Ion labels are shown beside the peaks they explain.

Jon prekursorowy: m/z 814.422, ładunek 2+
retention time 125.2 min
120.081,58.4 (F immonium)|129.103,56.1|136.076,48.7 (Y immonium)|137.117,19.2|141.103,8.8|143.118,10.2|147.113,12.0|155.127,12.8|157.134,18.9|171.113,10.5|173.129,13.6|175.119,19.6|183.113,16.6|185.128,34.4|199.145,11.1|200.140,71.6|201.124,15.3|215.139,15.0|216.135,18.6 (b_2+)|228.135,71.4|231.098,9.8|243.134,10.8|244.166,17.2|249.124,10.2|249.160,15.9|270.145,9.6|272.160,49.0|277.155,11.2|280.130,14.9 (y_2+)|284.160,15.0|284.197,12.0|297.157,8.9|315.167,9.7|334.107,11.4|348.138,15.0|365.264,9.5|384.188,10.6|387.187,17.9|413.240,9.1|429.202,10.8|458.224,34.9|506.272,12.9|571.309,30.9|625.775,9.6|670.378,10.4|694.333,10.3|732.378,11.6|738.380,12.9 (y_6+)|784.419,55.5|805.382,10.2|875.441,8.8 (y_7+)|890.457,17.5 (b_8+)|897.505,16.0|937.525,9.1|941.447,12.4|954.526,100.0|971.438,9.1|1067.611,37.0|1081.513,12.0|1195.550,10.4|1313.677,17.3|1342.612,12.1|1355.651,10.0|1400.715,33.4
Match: SKGYFAVHPLTFNF (highly likely)
Formula: C80H110N18O19 | Calculated mass: 1626.8195 Da | Bonds covered: 4 of 13 | Protein match: Complex I assembly factor Egm, mitochondrial (Egm, Q5U117) | Taxon: Drosophila melanogaster | Measured neutral mass: 1626.829 Da | Stretches of unproven order: S1-K2, G3-V7, P9-F12, N13-F14
Probable second peptide in the scan: AVIELENYGMPFSR [z=2] - 171.113 is b_2+, 175.119 is y_1+, 284.197 is b_3+, 413.240 is b_4+, 506.272 is y_4+, 694.333 is y_6+, 971.438 is y_8+, 1342.612 is y_11+

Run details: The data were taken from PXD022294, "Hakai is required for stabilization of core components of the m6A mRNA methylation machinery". Derived from Drosophila melanogaster. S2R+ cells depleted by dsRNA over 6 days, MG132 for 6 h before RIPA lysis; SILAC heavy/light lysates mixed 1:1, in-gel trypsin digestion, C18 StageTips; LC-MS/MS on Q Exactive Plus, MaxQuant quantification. The sample: strain: S2R+; material: cells; silac mix: Hakai knockdown (heavy) vs lacZ control knockdown (light), forward. The protein sample was treated with trypsin for digestion. Which instrument and fragmentation? Q Exactive Plus and HCD.